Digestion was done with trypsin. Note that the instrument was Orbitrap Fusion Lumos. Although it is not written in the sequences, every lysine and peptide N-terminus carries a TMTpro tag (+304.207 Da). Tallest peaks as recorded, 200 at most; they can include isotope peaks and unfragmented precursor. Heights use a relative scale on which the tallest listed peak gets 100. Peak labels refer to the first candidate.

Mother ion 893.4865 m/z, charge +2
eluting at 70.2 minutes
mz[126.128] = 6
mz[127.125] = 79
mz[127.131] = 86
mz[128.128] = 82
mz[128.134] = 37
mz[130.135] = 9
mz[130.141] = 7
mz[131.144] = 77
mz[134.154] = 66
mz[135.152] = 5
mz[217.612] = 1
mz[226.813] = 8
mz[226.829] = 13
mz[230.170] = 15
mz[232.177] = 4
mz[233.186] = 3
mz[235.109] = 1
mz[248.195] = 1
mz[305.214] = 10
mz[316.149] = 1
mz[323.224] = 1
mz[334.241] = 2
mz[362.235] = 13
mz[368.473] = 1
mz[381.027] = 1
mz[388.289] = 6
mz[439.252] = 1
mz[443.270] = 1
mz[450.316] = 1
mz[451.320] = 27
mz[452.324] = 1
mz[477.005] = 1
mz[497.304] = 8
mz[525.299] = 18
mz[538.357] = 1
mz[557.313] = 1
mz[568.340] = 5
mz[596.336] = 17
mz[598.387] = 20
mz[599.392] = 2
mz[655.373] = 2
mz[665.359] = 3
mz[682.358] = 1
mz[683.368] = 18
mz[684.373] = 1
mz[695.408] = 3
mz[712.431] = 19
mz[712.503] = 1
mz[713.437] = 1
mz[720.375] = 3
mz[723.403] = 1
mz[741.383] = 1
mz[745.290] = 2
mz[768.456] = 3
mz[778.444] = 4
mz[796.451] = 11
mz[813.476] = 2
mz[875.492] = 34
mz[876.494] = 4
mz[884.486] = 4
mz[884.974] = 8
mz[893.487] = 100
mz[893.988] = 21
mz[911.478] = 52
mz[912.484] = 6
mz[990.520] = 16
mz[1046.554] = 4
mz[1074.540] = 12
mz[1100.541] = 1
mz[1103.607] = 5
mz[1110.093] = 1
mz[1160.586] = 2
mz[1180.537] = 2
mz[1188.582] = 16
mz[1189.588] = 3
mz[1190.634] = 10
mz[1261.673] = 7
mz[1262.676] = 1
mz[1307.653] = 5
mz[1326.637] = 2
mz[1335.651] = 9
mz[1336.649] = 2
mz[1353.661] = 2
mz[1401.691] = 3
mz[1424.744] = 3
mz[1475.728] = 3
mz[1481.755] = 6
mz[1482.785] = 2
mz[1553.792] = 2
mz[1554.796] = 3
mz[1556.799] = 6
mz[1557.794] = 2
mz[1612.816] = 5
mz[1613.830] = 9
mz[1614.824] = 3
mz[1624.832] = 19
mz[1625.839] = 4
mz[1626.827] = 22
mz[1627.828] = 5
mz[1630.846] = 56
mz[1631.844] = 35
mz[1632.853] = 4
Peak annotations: 126.128 tag reporter, 127.125 tag reporter, 127.131 tag reporter, 128.128 tag reporter, 128.134 tag reporter, 130.135 tag reporter, 130.141 tag reporter, 131.144 tag reporter, 134.154 tag reporter, 135.152 tag reporter, 235.109 int. YA, 305.214 cleaved tag, 316.149 int. SLD, 334.241 a1, 362.235 b1, 451.320 y1, 452.324 y1 iso1, 497.304 a2, 525.299 b2, 568.340 a3, 596.336 b3, 598.387 y2, 599.392 y2 iso1, 655.373 a4, 665.359 b4-H2O, 683.368 b4, 684.373 b4 iso1, 695.408 y3-NH3, 712.431 y3, 713.437 y3 iso1, 768.456 a5, 778.444 b5-H2O, 796.451 b5, 875.492 y4, 876.494 y4 iso1, 884.486 precursor-H2O 2+, 884.974 precursor-NH3 2+, 893.487 precursor 2+, 893.988 precursor 2+ iso1, 911.478 b6, 912.484 b6 iso1, 990.520 y5, 1074.540 b7, 1103.607 y6, 1160.586 a8, 1188.582 b8, 1189.588 b8 iso1, 1190.634 y7, 1261.673 y8, 1262.676 y8 iso1, 1307.653 a9, 1335.651 b9, 1336.649 b9 iso1, 1424.744 y9
Peptide call: GYASLDYNFK (confidence 0.99)
Cleavages seen: 9 of 9; Neutral mass: 1784.958 Da; Order not fixed by the main ion series: none